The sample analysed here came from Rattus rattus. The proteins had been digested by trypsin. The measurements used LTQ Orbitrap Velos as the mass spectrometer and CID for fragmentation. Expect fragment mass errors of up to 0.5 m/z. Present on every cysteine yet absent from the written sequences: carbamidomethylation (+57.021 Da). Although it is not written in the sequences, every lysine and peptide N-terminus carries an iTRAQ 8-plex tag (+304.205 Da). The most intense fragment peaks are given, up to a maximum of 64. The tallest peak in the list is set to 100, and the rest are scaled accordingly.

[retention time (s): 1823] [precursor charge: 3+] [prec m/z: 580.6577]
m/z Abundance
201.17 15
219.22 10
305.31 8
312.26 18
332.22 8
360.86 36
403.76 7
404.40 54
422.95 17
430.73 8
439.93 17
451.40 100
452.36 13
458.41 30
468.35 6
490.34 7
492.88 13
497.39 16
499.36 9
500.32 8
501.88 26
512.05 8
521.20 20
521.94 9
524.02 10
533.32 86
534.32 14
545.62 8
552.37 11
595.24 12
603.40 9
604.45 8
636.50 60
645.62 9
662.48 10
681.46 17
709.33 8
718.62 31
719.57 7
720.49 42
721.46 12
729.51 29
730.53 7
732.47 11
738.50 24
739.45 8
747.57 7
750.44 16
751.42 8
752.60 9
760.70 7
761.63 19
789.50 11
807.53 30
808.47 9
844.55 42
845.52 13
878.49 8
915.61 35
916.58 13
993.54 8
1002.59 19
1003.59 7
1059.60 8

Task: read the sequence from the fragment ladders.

Precursor m/z 580.6577 at 3+ works out to 1738.951 Da neutral mass.

Reading the y ions from the C-terminus, with water plus a proton (19.018) as the start:
y1 451.40: +432.38 = K(+304.21)
y3 681.46: +230.06 = a gap, perhaps D + D, or E + T, or M + V
y4 738.50: +57.04 = G
Intact peptide (MH+) less the final y ion: 1001.46 = unidentified residues

b series from the N-terminal end, starting value H+ (1.007):
b1 404.40: +403.39 = V with the terminal +304.21
b2 533.32: +128.92 = E
b4 729.51: +196.19 = a gap, perhaps P + V
b5 844.55: +115.04 = D
b6 915.61: +71.06 = A
b7 1002.59: +86.98 = S
b8 1059.60: +57.01 = G
From the final b ion to the full peptide (MH+, water subtracted): 662.35 = unidentified residues

From these steps alone: VE(196.19 Da)DASG(230.06 Da)K.

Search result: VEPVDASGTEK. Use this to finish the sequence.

196.19 Da is PV, whose residues add up to 196.121.
230.06 Da is TE, whose residues add up to 230.090.
The whole peptide comes to 1738.956 Da, against 1738.951 measured.

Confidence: 99%
Labelled peaks:
y1	451.40
y3	681.46
y4	738.50
b1	404.40
b2	533.32
b4	729.51
b5	844.55
b5^2	422.95
b6	915.61
b6^2	458.41
b7	1002.59
b7^2	501.88
b8	1059.60
b10^2	645.62
y4-18	720.49
y5-18	807.53
y6-18	878.49
y6-18^2	439.93
y7-18	993.54
b7-18^2	492.88
b10-18^2	636.50
y1 M+1	452.36
b2 M+1	534.32
b4 M+1	730.53
y4 M+1	739.45
y5-18 M+1	808.47
b5 M+1	845.52
b6 M+1	916.58
b7 M+1	1003.59